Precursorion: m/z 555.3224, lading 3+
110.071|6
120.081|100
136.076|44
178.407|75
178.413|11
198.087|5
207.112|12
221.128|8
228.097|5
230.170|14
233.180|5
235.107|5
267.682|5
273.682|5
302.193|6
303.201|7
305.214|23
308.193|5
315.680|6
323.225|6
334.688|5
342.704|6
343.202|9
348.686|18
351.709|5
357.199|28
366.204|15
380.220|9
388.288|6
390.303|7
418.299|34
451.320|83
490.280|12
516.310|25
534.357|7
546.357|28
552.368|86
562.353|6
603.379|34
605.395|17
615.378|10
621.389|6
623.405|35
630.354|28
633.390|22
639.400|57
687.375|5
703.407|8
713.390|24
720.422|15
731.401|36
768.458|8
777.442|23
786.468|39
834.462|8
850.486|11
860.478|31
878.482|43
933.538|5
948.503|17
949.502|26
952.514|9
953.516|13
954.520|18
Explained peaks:
  451.320 y1
  552.368 y2
  639.400 y3
  786.468 y4
  418.299 b1
  546.357 b2
  633.390 b3
  720.422 b4
  777.442 b5
  534.357 y2-H2O
  267.682 y2-H2O++
  621.389 y3-H2O
  768.458 y4-H2O
  615.378 b3-H2O
  860.478 b6-H2O
  390.303 a1
  605.395 a3
  207.112 int. FS-CO
  235.107 int. FS
  120.081 Imm-F
  305.214 whole tag
Best candidate: [TMTpro]-IQSSGTFSTK[TMTpro]
Chance of being right: 99%
PTMs: a TMTpro tag on the N-terminus and a TMTpro tag on K10
Error: +1.0 ppm
Matched intensity: 48%
Backbone bonds with an ion: 9 of 9
From protein: Alpha-2-macroglobulin (A2M, Q7SIH1)
Location: 1317-1326
Taxon: Bos taurus
Precursor neutral mass: 1662.945 Da
Residues the ladder does not order: none

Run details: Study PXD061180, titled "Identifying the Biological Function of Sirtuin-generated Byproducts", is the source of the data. Species of origin: Homo sapiens. Sample details: strain: HCT116; material: cell lysate; extract: soluble fraction after 48-58 °C heat gradient; multiplexed treatments: water control, O-acetyl-ADP-ribose, ADP-ribose, nicotinamide, NAD, AMP (1 mM each). The protease used was trypsin. The peptide ions were fragmented by HCD; the mass spectrometer was Orbitrap Fusion Lumos.